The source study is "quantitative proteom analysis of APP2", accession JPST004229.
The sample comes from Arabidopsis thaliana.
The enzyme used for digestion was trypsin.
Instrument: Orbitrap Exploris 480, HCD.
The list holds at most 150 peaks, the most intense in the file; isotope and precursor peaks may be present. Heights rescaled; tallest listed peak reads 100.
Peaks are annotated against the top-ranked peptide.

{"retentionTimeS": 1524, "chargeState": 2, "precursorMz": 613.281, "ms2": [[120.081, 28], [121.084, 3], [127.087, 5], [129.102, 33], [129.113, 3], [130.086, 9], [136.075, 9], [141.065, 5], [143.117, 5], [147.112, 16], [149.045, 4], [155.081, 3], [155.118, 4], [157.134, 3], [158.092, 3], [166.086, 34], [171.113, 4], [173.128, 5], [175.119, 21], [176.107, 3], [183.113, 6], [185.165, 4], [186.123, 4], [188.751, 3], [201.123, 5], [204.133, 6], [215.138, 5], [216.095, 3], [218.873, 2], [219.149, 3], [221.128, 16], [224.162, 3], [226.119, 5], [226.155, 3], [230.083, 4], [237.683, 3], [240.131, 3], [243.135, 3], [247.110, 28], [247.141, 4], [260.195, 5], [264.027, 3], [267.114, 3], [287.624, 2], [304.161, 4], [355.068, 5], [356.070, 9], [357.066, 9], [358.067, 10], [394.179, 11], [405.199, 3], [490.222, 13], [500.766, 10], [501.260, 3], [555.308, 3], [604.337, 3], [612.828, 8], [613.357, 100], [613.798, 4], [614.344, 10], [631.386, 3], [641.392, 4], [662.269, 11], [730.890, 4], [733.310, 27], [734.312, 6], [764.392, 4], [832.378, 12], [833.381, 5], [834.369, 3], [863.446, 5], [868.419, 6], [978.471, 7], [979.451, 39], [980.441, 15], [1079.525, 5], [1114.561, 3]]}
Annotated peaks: y1+ (175.12); y2+ (304.16); y4+ (490.22); y6+ (662.27); y7+ (733.31); y8+ (832.38); y9+ (979.45); b2+ (247.11); b3+ (394.18); y1-NH3+ (158.09); b2-CH4SO+ (183.11); immonium F (120.08); immonium R (129.11); immonium F iso1 (121.08); y7+ iso1 (734.31); y8+ iso1 (833.38)
Proposed peptide: VM[+15.9949]FVAGDGEER (99%)
Modifications: oxidation on M2 | Molecular formula: C51H80N14O19S | Monoisotopic mass: 1224.5445 Da | Explained intensity: 32% | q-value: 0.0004 | Residues the ladder does not order: V1-M2, G6-D7, G8-E9